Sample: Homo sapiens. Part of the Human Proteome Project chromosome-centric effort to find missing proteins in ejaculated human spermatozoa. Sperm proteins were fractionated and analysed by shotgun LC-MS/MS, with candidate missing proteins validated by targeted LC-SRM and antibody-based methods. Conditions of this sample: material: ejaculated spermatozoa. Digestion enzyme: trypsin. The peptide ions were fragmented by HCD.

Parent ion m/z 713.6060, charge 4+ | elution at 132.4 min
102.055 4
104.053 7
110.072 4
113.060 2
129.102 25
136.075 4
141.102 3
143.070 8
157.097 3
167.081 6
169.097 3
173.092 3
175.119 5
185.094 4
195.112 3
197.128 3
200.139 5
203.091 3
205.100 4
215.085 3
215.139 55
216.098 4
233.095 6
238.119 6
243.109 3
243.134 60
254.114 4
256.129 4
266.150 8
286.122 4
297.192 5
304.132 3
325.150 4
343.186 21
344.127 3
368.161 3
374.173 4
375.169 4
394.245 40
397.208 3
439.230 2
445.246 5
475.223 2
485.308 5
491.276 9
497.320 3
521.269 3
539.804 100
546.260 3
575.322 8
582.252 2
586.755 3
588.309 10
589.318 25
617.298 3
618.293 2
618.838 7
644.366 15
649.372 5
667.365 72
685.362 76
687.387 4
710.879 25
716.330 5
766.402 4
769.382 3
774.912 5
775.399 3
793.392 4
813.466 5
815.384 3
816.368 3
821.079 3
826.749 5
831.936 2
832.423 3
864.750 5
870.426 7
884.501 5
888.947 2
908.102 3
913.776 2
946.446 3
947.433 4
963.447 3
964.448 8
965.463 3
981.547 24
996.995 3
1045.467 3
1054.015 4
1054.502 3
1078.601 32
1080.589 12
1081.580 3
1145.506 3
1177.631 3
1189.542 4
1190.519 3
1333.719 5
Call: LEMTAAKNTN[Deamidated]NNQSPSAPPAKPPSTQR
Conf.: possible, 50%
Next best: LEMTAAKN[Deamidated]TNNNQSPSAPPAKPPSTQR, unlikely, 15%; LEMTAAKNTNN[Deamidated]NQSPSAPPAKPPSTQR, unlikely, 15%; LEMTAAKNTNNN[Deamidated]QSPSAPPAKPPSTQR, unlikely, 10%
The peaks do not settle the modification site.
Protein: A-kinase anchor protein 4 (AKAP4, Q5JQC9) | Protein positions: 177-203
Ions assigned under the best match: 539.804 = y10++, 685.362 = y6, 667.365 = y13++, 243.134 = b2, 215.139 = a2, 394.245 = internal-PPAK, 1078.601 = y10, 710.879 = y14++, 981.547 = y9, 343.186 = y6++, 588.309 = y5, 491.276 = y9++, 575.322 = y11++, 266.150 = internal-APP, 618.838 = y12++, 870.426 = y25+++, 104.053 = M immonium, 233.095 = internal-MT, 238.119 = internal-PSA-H2O, 167.081 = internal-SP-H2O, 297.192 = internal-PAK, 716.330 = b13++, 1333.719 = y13, 200.139 = internal-AK, 884.501 = y8, 445.246 = y13+++, 774.912 = y15++, 826.749 = y24+++, 175.119 = y1, 813.466 = y7, 102.055 = E immonium, 374.173 = b3, 766.402 = y15-NH3++, 205.100 = internal-MT-CO, 375.169 = internal-MTAA, 256.129 = internal-PSA, 286.122 = internal-MTA-H2O, 1189.542 = b11, 1054.015 = y20++, 185.094 = internal-SP, 216.098 = internal-NT, 215.085 = internal-MT-H2O, 157.097 = internal-SP-CO, 169.097 = internal-AP, 243.109 = internal-NQ, 769.382 = y22+++, 304.132 = internal-MTA, 195.112 = internal-PP, 141.102 = internal-AP-CO, 546.260 = b5, 996.995 = y19++, 173.092 = internal-TA, 617.298 = b6, 521.269 = internal-PSAPPA, 831.936 = y16++, 475.223 = b4, 888.947 = y17++